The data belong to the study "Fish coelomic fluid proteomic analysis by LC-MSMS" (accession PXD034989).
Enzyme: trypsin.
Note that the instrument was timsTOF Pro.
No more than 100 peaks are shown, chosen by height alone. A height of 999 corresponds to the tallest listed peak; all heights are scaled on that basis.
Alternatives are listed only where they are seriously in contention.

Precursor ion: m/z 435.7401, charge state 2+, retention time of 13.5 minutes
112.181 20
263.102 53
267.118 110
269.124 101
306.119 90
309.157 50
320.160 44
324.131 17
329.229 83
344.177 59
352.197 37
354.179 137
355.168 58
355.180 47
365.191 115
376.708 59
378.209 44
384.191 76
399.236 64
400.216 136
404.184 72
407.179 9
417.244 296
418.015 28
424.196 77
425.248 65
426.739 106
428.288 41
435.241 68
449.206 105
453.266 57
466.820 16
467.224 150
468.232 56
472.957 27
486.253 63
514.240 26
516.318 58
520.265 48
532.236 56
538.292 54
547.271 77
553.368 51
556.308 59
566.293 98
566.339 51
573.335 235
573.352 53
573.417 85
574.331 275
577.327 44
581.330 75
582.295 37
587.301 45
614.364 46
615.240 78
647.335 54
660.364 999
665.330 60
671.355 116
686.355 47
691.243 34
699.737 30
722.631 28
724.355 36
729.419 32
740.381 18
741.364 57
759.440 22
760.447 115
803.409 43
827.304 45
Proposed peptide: (pyro)-QVSGVIER
Assignment confidence: probable, 95%
Other contenders: none
Mods: cyclisation to pyroglutamate on the N-terminus; Formula: C37H63N11O13; Neutral mass: 869.466 Da; Residues whose order the peaks leave open: I6-R8
Labelled peaks:
| m/z | ion |
|---|---|
| 355.17 | b4 |
| 399.24 | y3-18 |
| 400.22 | y3-17 |
| 417.24 | y3 |
| 426.74 | precursor-18^2 |
| 516.32 | y4 |
| 556.31 | y5-17 |
| 573.34 | y5 |
| 660.36 | y6 |
| 759.44 | y7 |